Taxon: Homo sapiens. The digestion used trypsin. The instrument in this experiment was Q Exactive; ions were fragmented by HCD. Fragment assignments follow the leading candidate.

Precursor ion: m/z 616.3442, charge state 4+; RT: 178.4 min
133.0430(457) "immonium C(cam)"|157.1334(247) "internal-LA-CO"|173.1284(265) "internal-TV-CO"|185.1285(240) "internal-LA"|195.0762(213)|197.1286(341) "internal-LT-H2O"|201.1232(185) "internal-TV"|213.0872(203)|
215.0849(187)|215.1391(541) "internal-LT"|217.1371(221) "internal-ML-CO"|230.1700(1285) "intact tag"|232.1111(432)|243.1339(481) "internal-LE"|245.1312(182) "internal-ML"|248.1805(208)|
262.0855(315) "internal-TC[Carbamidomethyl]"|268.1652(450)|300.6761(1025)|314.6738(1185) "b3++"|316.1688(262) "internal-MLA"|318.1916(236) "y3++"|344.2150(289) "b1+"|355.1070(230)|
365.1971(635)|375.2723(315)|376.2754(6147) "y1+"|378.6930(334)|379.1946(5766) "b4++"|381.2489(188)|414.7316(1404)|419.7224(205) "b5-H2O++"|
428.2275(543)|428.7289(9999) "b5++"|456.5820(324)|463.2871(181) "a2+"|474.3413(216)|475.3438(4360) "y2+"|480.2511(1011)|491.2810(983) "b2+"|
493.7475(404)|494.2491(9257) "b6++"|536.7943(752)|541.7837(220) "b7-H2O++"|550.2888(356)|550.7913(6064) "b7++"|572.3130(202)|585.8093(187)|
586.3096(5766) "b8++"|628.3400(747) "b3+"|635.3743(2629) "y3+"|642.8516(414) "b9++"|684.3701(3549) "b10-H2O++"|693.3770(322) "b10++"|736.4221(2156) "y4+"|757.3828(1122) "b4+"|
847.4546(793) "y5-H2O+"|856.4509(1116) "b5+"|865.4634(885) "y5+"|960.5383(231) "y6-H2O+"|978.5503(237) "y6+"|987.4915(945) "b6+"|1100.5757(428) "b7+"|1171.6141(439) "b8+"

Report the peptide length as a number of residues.
17 amino acid residues.

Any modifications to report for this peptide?
Yes; a TMT 6/10/11-plex tag on the N-terminus, carbamidomethylation on C15 and a TMT 6/10/11-plex tag on K17.

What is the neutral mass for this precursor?
2461.348 Da, the result of (m/z minus 1.00728) times 4.

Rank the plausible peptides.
{"[TMT6plex]-NFHEVMLALTVLETC[Carbamidomethyl]VK[TMT6plex]": "near certain, 99%"}

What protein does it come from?
Target of Myb1 membrane trafficking protein (TOM1, O60784), residues 63 to 79.

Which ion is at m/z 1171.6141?
The ion b8+ accounts for m/z 1171.6141: the first 8 residues (NFHEVMLA), charge 1+.

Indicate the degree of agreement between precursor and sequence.
The deviation from the calculated m/z of 616.3442 is -0.1 ppm.

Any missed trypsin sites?
No missed cleavages.